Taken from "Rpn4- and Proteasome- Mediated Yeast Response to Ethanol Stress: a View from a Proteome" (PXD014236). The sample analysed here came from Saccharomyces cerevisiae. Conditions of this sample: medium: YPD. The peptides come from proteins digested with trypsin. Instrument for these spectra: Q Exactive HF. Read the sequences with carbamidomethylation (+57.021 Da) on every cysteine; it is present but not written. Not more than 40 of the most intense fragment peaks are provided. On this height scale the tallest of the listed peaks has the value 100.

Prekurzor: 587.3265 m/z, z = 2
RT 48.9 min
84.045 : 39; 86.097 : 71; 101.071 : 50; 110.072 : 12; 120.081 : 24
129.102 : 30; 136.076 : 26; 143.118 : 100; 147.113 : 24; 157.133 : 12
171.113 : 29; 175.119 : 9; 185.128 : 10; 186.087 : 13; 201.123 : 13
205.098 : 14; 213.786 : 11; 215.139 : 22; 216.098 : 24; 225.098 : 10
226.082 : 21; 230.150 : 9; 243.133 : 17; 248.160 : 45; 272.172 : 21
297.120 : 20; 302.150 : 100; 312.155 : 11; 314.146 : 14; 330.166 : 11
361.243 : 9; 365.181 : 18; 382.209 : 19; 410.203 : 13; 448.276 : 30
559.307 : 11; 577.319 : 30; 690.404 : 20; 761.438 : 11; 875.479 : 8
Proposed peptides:
1. AVQNAIESITK - 99%
PTMs: none; Monoisotopic mass: 1172.6401 Da; Precursor mass error: -1.4 ppm; Matched intensity: 65%; Bond coverage: 9 of 10; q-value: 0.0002; Source protein: Cysteine--tRNA ligase (YNL247W, P53852); Protein positions: 189-199; Species: Saccharomyces cerevisiae; Observed mass: 1172.638 Da; Termini: one end was not made by the enzyme; Stretches of unproven order: A1-V2
Peak assignments:
imm. E-H2O: 84.045
imm. L/I: 86.097
imm. Q: 101.071
y1-H2O: 129.102
a2: 143.118
y1: 147.113
internal AI-CO: 157.133
b2: 171.113
internal AI: 185.128
internal NA: 186.087
internal SI: 201.123
internal IT: 215.139
y2-H2O: 230.150
internal IE: 243.133
y2: 248.160
internal IES-H2O: 312.155
internal QNA: 314.146
internal IES: 330.166
y3: 361.243
y4: 448.276
y5-H2O: 559.307
y5: 577.319
y6: 690.404
y7: 761.438
y8: 875.479